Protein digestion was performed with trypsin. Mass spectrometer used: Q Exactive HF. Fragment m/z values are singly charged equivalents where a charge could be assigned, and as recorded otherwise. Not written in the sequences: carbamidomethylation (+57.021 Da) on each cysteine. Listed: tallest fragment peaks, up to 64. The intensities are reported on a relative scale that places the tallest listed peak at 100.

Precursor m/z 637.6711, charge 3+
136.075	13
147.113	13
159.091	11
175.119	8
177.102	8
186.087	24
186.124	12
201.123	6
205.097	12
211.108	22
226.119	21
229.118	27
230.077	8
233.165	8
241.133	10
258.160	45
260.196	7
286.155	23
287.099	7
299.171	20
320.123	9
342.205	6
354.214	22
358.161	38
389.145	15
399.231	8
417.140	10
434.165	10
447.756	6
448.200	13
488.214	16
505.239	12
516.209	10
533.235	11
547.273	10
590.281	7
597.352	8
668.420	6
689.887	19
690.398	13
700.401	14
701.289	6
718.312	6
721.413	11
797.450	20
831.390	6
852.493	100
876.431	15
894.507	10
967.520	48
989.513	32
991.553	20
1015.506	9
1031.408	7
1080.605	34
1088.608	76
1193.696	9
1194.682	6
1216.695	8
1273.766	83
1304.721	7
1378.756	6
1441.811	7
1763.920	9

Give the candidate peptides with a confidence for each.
{"FGDNVGQLLDPSHASILK": 0.99}

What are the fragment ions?
y8 (852.493); y9 (967.520); y10 (1080.605); internal GQL (299.171); y13++ (689.887); y1 (147.113); b2 (205.097); a5 (505.239); b5 (533.235); b4 (434.165); b5-NH3 (516.209); b4-NH3 (417.140); b3 (320.123); y11 (1193.696); y17 (1763.920); a2 (177.102); y11++ (597.352); internal GDN (287.099); y2 (260.196); y12-NH3 (1304.721); b7 (718.312); b8 (831.390); internal LLD (342.205); y13 (1378.756); b7-NH3 (701.289)

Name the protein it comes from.
Transcriptional corepressor LEUNIG (LUG, Q9FUY2), residues 244 to 261; it is shared, with other genes numbering 3.

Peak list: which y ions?
y1, y2, y8, y9, y10, y11, y13 and y17.